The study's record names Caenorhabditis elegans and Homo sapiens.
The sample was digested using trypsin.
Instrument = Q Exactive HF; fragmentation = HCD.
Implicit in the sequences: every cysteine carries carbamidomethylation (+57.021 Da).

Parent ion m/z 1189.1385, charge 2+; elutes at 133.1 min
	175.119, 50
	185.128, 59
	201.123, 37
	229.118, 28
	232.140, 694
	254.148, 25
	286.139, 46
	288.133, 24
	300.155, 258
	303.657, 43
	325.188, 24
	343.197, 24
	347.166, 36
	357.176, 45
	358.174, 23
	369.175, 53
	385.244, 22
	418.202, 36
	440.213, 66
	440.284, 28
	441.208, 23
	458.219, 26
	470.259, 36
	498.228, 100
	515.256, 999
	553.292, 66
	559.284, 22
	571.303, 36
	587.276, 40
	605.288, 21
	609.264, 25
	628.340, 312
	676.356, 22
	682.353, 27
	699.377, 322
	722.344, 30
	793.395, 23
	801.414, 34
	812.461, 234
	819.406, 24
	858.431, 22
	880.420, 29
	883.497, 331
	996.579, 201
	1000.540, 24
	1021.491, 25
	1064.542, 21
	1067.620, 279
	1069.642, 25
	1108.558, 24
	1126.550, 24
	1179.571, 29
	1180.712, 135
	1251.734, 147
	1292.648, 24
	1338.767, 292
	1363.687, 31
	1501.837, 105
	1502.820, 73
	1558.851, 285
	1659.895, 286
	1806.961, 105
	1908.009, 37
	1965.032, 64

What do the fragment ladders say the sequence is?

The neutral mass calculated from the precursor m/z 1189.1385 and charge 2+ is 2376.262 Da.

y series, C-terminal end first, starting from the mass of water plus a proton (19.018):
y1 175.119: +156.101 = R
y2 232.140: +57.021 = G
y3 347.166: +115.026 = D
y4 418.202: +71.036 = A
y5 515.256: +97.054 = P
y6 628.340: +113.084 = L/I
y7 699.377: +71.037 = A
y8 812.461: +113.084 = L/I
y9 883.497: +71.036 = A
y10 996.579: +113.082 = L/I
y11 1067.620: +71.041 = A
y12 1180.712: +113.092 = L/I
y13 1251.734: +71.022 = A
y14 1338.767: +87.033 = S
y15 1501.837: +163.070 = Y
y16 1558.851: +57.014 = G
y17 1659.895: +101.044 = T
y18 1806.961: +147.066 = F
y19 1908.009: +101.048 = T
y20 1965.032: +57.023 = G
Delta (MH+ - last y): 412.24 = a stretch that the mass alone does not identify

b ladder from the N-terminus, baseline proton = 1.007:
b2 185.128: +184.121 = a gap that could be A + L/I
b3 300.155: +115.027 = D
b5 470.259: +170.104 = a gap that could be A + V, or G + L/I
b6 571.303: +101.044 = T
b 1126.550: +555.247 = a stretch that the mass alone does not identify

From b 300.155, y 1965.032 and the neutral mass: 113.09 = L/I

These singly charged ions give only part of the sequence: <gap 184.121>DLGTFTGYSALALALALPADGR. Read L as L or I.

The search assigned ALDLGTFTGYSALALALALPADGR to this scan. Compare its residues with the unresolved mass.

Gap 184.121 -> AL (184.121)
Its calculated mass is 2376.269 Da, and the precursor gives 2376.262.

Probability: 0.99
Matched peaks: y5 = 515.256; y2 = 232.140; y9 = 883.497; y7 = 699.377; y6 = 628.340; y14 = 1338.767; y17 = 1659.895; y16 = 1558.851; y11 = 1067.620; b3 = 300.155; y8 = 812.461; y10 = 996.579; y13 = 1251.734; y12 = 1180.712; y18 = 1806.961; y15 = 1501.837; y5-NH3 = 498.228; b6-H2O = 553.292; y20 = 1965.032; b2 = 185.128; y1 = 175.119; int(DLG) = 286.139; int(LD-CO) = 201.123; y19 = 1908.009; y4 = 418.202; b5 = 470.259; b6 = 571.303; y3 = 347.166; b8-H2O = 801.414; b14-H2O = 1363.687; b12-H2O = 1179.571; int(LD) = 229.118; y7-NH3 = 682.353; b10-H2O = 1021.491; int(SALA) = 343.197; b11 = 1126.550; b13-H2O = 1292.648; b9-H2O = 858.431